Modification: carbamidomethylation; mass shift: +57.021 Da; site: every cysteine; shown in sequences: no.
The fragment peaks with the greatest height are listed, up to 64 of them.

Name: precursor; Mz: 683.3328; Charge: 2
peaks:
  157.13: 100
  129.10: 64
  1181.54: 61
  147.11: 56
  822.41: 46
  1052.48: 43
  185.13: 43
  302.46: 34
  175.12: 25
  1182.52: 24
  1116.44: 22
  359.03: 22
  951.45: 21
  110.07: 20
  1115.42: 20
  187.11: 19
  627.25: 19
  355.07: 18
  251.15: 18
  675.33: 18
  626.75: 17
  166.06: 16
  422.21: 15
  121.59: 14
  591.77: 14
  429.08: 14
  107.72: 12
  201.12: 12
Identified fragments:
175.12	y1 +R
675.33	y5
822.41	y6 +F
951.45	y7 +E
1052.48	y8 +T
1181.54	y9 +E
185.13	b2 +AI
157.13	a2
Call: AIETEFDQKER
Confidence: 99%
Modified residues: none
Monoisotopic mass: 1364.6572 Da
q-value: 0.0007
Neutral mass: 1364.651 Da
Order taken from the database: A1-I2, D7-E10

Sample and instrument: Sample origin: Nasonia vitripennis. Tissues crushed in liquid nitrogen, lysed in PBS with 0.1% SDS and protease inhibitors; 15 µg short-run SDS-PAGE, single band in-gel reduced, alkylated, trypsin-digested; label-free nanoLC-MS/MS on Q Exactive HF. Cleaved with trypsin. Source instrument: Q Exactive HF.